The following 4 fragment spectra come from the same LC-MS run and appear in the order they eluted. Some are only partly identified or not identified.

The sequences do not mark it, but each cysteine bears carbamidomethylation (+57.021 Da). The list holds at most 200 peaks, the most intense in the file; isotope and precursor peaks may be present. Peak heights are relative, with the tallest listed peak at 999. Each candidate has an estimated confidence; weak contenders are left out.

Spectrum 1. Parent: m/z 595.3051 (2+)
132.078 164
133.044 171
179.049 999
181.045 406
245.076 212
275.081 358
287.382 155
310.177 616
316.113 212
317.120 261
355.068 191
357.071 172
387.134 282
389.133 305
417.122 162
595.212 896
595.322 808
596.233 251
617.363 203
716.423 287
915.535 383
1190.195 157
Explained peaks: {"617.36": "y7", "716.42": "y8", "915.54": "y10", "275.08": "b2", "133.04": "Imm-C(cam)"}
What it could be:
1. NCAQVTIGGAAK (confidence 80%)
Precursor neutral mass: 1188.596 Da

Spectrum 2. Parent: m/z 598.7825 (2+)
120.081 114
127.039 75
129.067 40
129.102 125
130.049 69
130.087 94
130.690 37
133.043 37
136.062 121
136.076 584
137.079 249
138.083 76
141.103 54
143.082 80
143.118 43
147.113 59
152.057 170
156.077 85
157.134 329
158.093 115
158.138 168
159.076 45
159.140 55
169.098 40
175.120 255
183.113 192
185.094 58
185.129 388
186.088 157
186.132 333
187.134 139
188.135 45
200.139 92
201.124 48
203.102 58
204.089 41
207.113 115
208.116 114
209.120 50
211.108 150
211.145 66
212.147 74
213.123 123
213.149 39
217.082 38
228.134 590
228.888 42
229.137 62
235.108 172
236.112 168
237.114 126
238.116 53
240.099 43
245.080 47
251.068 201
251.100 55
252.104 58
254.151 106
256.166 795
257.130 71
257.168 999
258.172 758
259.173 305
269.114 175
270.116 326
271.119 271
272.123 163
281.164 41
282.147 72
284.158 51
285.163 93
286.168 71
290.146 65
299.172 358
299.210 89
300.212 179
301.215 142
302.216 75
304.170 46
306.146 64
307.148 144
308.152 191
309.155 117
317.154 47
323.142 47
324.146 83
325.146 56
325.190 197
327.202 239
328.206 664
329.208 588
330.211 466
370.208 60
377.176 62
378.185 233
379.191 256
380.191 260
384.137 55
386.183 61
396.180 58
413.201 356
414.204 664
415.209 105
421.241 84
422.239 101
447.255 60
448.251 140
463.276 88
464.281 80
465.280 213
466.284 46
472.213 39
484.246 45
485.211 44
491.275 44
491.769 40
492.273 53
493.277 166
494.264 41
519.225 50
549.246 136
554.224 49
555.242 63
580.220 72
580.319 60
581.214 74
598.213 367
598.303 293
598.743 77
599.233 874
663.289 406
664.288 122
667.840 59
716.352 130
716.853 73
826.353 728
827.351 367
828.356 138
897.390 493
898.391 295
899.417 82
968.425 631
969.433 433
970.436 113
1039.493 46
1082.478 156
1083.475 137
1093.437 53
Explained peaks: {"175.12": "y1", "290.15": "y2", "549.25": "y4", "663.29": "y5", "826.35": "y6", "897.39": "y7", "968.43": "y8", "1082.48": "y9", "228.13": "b2", "299.17": "b3", "370.21": "b4", "158.09": "y1-NH3", "323.14": "y5-H2O(2+)", "211.11": "b2-NH3", "281.16": "b3-H2O", "282.15": "b3-NH3", "200.14": "a2", "306.15": "internal-AAY", "133.04": "Imm-C(cam)", "136.08": "Imm-Y", "229.14": "b2 iso1", "664.29": "y5 iso1", "827.35": "y6 iso1", "828.36": "y6 iso2", "898.39": "y7 iso1", "969.43": "y8 iso1", "970.44": "y8 iso2", "1083.48": "y9 iso1"}
What it could be:
1. LNAAYNCVDR as its M+1 isotope (confidence 99%)
PTMs: only the fixed ones | Chemical formula: C49H78N16O17S | Backbone bonds with an ion: 8 of 9 | Precursor neutral mass: 1195.550 Da (M+1 peak)

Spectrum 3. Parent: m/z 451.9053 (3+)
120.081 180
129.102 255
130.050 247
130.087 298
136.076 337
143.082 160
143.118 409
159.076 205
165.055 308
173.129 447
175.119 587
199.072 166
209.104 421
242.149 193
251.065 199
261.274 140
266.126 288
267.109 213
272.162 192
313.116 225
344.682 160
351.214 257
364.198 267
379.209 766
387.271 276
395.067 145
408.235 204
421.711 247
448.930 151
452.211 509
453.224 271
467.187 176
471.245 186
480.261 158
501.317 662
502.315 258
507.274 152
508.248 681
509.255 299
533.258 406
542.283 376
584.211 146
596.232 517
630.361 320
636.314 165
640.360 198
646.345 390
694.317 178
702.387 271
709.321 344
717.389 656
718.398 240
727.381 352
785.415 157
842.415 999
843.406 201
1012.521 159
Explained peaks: {"175.12": "y1", "387.27": "y3", "501.32": "y4", "630.36": "y5", "717.39": "y6", "209.10": "b2", "266.13": "b3", "379.21": "b4", "508.25": "b5", "636.31": "b6", "533.26": "b10(2+)", "351.21": "a4", "480.26": "a5", "242.15": "internal-AGL", "509.26": "b5 iso1", "718.40": "y6 iso1"}
What it could be:
1. HAGLEQSENVLR as its M+1 isotope (confidence 99%)
PTMs: none | Chemical formula: C56H93N19O20 | Backbone bonds with an ion: 10 of 11 | Precursor neutral mass: 1352.694 Da (M+1 peak)

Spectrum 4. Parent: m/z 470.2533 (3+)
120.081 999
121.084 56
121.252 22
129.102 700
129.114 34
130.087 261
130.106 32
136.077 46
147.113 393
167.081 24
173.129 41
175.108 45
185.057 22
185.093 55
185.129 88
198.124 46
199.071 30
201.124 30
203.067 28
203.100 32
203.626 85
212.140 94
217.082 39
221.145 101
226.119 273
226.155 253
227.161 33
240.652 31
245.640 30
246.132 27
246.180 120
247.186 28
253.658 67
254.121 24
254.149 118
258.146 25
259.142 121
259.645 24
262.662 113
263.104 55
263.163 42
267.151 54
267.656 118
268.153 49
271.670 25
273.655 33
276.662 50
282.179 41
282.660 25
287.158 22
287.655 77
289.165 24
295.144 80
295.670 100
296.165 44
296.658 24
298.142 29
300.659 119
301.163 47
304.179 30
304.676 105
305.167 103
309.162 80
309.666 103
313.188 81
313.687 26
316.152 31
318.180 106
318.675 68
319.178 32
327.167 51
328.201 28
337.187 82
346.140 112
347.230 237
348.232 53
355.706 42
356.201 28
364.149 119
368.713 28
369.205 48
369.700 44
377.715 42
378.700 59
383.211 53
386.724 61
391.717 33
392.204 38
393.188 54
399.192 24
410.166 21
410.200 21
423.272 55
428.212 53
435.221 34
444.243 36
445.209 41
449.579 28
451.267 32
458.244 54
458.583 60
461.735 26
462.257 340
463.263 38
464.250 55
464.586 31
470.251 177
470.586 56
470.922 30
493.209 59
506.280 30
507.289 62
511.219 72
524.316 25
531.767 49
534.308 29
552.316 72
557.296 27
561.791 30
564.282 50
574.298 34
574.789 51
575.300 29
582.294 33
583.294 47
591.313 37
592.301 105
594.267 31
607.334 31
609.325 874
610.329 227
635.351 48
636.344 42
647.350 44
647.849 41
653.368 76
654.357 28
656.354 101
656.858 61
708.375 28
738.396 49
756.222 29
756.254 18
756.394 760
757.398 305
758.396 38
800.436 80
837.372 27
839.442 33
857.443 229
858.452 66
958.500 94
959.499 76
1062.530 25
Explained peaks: {"147.11": "y1", "246.18": "y2", "347.23": "y3", "462.26": "y4", "609.33": "y5", "305.17": "y5(2+)", "756.39": "y6", "378.70": "y6(2+)", "857.44": "y7", "958.50": "y8", "592.30": "y10(2+)", "656.35": "y11(2+)", "226.16": "b2", "451.27": "b4", "552.32": "b5", "276.66": "b5(2+)", "653.37": "b6", "800.44": "b7", "1062.53": "b9", "531.77": "b9(2+)", "582.29": "b10(2+)", "129.10": "y1-H2O", "130.09": "y1-NH3", "444.24": "y4-H2O", "591.31": "y5-H2O", "296.17": "y5-H2O(2+)", "369.70": "y6-H2O(2+)", "583.29": "y10-H2O(2+)", "647.35": "y11-H2O(2+)", "534.31": "b5-H2O", "267.66": "b5-H2O(2+)", "635.35": "b6-H2O", "636.34": "b6-NH3", "318.18": "b6-H2O(2+)", "318.68": "b6-NH3(2+)", "391.72": "b7-H2O(2+)", "392.20": "b7-NH3(2+)", "423.27": "a4", "464.25": "parent-H2O(3+)", "173.13": "internal-TV-CO", "198.12": "internal-PQ-CO", "199.07": "internal-DT-H2O", "201.12": "internal-TV", "217.08": "internal-DT", "226.12": "internal-PQ", "263.10": "internal-FD", "267.15": "internal-FF-CO", "295.14": "internal-FF", "298.14": "internal-DTV-H2O", "316.15": "internal-DTV", "327.17": "internal-PQT", "346.14": "internal-FDT-H2O", "364.15": "internal-FDT", "428.21": "internal-PQTT", "511.22": "internal-TFFD", "120.08": "Imm-F", "121.08": "Imm-F iso1", "130.11": "y1-H2O iso1", "227.16": "b2 iso1", "319.18": "b6-NH3(2+) iso1", "348.23": "y3 iso1", "463.26": "y4 iso1", "464.59": "parent-H2O(3+) iso1", "610.33": "y5 iso1", "647.85": "y11-H2O(2+) iso1", "656.86": "y11(2+) iso1", "757.40": "y6 iso1", "758.40": "y6 iso2", "858.45": "y7 iso1", "959.50": "y8 iso1"}
What it could be:
1. PKPQTTFFDTVK (confidence 99%)
PTMs: none | Chemical formula: C66H101N15O19 | Backbone bonds with an ion: 10 of 11 | Precursor neutral mass: 1407.738 Da

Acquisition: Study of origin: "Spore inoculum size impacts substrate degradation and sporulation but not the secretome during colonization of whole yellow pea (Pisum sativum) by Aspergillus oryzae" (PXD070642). Organisms in this study: Lathyrus oleraceus and Aspergillus oryzae RIB40. Sample details: material: aqueous extract of colonized pea; time: 7 days; medium: whole yellow pea (solid-state fermentation). Enzyme: trypsin. The instrument was Orbitrap Exploris 480.